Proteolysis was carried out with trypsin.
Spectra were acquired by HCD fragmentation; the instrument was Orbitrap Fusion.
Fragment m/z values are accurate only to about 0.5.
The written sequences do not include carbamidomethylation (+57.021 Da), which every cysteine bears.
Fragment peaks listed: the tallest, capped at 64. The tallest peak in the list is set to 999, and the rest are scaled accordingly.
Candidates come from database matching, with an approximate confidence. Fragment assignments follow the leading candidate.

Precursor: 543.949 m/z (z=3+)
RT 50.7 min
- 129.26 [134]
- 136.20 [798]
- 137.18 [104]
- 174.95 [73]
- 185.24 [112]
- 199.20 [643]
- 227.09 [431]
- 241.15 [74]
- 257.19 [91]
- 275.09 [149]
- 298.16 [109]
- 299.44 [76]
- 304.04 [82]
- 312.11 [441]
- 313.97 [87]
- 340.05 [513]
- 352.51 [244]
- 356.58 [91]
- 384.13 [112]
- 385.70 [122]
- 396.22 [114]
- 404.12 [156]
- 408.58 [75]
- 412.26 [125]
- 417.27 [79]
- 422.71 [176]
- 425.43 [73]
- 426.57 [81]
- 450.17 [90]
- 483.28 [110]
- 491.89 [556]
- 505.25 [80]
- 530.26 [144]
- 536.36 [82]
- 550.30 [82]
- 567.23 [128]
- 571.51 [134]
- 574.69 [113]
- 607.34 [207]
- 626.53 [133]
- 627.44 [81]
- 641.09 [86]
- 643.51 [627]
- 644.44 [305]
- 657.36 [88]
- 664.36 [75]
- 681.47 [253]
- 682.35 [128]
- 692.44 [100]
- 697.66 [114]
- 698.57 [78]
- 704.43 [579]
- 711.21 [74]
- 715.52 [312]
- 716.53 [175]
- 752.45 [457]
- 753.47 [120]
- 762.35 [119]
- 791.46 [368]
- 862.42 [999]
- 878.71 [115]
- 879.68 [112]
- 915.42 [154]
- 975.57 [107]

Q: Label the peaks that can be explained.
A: y3 at 275.09, y4 at 404.12, y5 at 567.23, y6 at 681.47, y7 at 752.45, y8 at 915.42, b3 at 299.44, b4 at 412.26, b7 at 715.52, b8 at 878.71, y3-H2O at 257.19, y5-NH3 at 550.30, y6-NH3 at 664.36, immonium Y at 136.20, y6 13C at 682.35, b7 13C at 716.53, y7 13C at 753.47

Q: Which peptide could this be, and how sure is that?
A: KGLLMTAYANYEGAK (0.99)

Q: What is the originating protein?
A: Outer membrane protein assembly factor BamD (bamD, A0A2N9AQJ1), residues 86 to 100.